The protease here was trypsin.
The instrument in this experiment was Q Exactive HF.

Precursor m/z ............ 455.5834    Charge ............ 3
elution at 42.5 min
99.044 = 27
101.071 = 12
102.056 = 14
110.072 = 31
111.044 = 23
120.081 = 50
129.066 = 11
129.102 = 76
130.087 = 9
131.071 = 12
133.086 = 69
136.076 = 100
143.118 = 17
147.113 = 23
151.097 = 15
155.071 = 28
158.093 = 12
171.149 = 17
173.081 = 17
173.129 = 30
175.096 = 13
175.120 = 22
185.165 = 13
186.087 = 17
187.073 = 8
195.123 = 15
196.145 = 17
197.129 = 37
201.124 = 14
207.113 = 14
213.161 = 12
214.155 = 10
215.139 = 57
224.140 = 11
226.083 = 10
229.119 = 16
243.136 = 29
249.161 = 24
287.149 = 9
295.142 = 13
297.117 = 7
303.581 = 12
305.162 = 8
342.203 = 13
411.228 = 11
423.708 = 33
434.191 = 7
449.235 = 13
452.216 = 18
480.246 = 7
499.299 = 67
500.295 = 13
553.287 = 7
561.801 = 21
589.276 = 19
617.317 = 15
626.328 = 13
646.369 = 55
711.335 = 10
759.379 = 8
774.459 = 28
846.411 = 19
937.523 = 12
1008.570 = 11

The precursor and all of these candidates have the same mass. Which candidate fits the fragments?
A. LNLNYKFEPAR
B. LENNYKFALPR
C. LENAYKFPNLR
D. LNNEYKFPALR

Best fit: C

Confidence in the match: 0.99
Peak assignments: 102.056 E immonium, 120.081 F immonium, 136.076 Y immonium, 158.093 y1-NH3, 175.120 y1, 215.139 a2, 243.136 b2, 499.299 y4, 553.287 y9-NH3++, 561.801 y9++, 617.317 y10-H2O++, 626.328 y10++, 646.369 y5, 774.459 y6, 937.523 y7, 1008.570 y8